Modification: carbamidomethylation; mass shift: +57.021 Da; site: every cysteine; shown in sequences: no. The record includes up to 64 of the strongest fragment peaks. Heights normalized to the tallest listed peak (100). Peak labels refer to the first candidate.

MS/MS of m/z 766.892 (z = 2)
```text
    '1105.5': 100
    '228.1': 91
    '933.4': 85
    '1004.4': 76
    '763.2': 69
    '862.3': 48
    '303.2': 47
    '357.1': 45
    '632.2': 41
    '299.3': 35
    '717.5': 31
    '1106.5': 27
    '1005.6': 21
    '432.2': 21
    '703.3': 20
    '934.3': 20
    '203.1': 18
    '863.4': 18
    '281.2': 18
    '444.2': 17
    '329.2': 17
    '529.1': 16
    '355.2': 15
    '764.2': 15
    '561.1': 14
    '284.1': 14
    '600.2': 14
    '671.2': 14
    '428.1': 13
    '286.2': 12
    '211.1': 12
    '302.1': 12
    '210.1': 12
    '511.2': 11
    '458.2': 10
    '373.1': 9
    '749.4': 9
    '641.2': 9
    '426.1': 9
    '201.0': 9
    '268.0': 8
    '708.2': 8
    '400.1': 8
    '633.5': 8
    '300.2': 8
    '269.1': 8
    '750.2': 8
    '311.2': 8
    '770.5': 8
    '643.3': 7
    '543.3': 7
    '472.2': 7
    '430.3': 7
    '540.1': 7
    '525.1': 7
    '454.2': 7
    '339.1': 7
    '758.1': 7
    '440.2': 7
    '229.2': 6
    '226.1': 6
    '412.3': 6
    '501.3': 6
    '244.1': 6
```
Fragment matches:
303.2: y2
432.2: y3
561.1: y4
632.2: y5
763.2: y6
862.3: y7
933.4: y8
1004.4: y9
1105.5: y10
717.5: y13++
228.1: b2
299.3: b3
428.1: b4
529.1: b5
600.2: b6
671.2: b7
770.5: b8
286.2: y2-NH3
543.3: y4-H2O
210.1: b2-H2O
211.1: b2-NH3
281.2: b3-H2O
511.2: b5-H2O
400.1: a4
501.3: a5
643.3: a7
758.1: prec-H2O++
764.2: y6 isotope
863.4: y7 isotope
934.3: y8 isotope
1106.5: y10 isotope
Plausible peptides:
1. VKAETAAVMAEEQR, confident
Backbone bonds with an ion: 12 of 13 | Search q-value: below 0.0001 | From protein: Phage shock protein A homolog (ydjF, P54617) | Residues: 43-56 | Species: Bacillus subtilis | Observed mass: 1531.769 Da | Residues whose order the peaks leave open: Q13-R14

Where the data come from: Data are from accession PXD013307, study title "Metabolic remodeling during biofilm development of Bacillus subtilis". Sampled organism(s): Bacillus subtilis subsp. subtilis NCIB 3610 = ATCC 6051 = DSM 10. The peptides result from digestion with trypsin. Fragmentation technique: HCD. MS2 resolution: low (0.5 m/z tolerance).